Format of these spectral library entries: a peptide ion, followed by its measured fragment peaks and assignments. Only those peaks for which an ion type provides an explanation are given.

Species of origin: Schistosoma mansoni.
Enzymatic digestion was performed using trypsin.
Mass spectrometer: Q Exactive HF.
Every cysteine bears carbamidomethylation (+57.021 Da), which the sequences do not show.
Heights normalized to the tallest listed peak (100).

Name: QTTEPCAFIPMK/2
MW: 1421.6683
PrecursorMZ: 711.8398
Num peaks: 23
101.071 5 a(1)
102.055 17 Imm-E
120.081 20 Imm-F
129.102 15 y(1)-H2O
130.086 16 y(1)-NH3
147.112 24 y(1)
212.102 10 b(2)-H2O
213.086 13 b(2)-NH3
230.113 12 b(2)
278.153 10 y(2)
329.127 20 int(PCA)
357.196 5 y(3)-H2O
375.206 100 y(3)
442.193 12 b(4)-H2O
476.196 52 int(PCAF)
488.290 13 y(4)
589.280 29 int(PCAFI)
706.395 5 y(6)
770.318 13 b(7)-H2O
866.423 6 y(7)
917.379 33 b(8)-H2O
963.477 60 y(8)
1030.461 17 b(9)-H2O
Est. probability: 99%

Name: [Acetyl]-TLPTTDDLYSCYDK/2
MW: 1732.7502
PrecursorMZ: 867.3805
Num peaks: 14
129.102 45 y(1)-H2O
136.075 51 Imm-Y
147.112 14 y(1)
239.139 25 b(2)-H2O
262.138 25 y(2)
415.181 26 int(PTTD)
425.204 17 y(3)
530.210 55 int(PTTDD)
585.232 36 y(4)
672.265 100 y(5)
835.333 41 y(6)
948.415 38 y(7)
1178.467 38 y(9)
1279.518 53 y(10)
Est. probability: 99%

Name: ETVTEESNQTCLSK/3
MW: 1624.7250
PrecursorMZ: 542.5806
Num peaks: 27
129.102 47 y(1)-H2O
130.086 21 y(1)-NH3
147.112 36 y(1)
173.128 14 int(TV-CO)
183.112 17 int(TV-H2O)
201.123 25 int(TV)
202.082 7 int(SN)
203.102 49 a(2)
213.086 47 b(2)-H2O
216.134 9 y(2)-H2O
231.097 49 b(2)
234.144 61 y(2)
262.085 16 int(TC)
312.155 29 b(3)-H2O
347.228 38 y(3)
360.140 23 int(TEE)
413.201 32 b(4)-H2O
507.259 54 y(4)
608.305 100 y(5)
718.357 8 y(6)-H2O
719.341 48 y(6)-NH3
736.364 44 y(6)
833.383 10 y(7)-NH3
850.409 21 y(7)
920.414 11 y(8)-NH3
1048.471 13 y(9)-H2O
1066.480 15 y(9)
Est. probability: 99%